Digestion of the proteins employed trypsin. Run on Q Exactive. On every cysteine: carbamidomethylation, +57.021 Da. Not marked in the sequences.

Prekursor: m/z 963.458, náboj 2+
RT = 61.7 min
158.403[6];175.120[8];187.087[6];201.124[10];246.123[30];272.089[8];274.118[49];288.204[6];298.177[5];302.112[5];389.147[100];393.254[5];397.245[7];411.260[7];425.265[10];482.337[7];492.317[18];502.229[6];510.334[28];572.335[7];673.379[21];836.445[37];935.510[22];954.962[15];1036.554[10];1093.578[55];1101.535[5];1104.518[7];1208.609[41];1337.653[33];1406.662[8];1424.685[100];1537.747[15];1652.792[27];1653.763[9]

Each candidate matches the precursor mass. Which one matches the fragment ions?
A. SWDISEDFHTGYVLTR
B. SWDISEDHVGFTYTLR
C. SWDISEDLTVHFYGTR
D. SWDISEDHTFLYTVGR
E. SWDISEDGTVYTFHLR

Option E, SWDISEDGTVYTFHLR. Totals of matched b and y ions: 10 for A, 11 for B, 10 for C, 10 for D and 17 for E.

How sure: 99%
Identified fragments:
  175.120 y1
  201.124 internal IS
  246.123 a2
  274.118 b2
  288.204 y2
  302.112 internal WD
  389.147 b3
  425.265 y3
  502.229 b4
  572.335 y4
  673.379 y5
  836.445 y6
  935.510 y7
  1036.554 y8
  1093.578 y9
  1208.609 y10
  1337.653 y11
  1406.662 y12-18
  1424.685 y12
  1537.747 y13
  1652.792 y14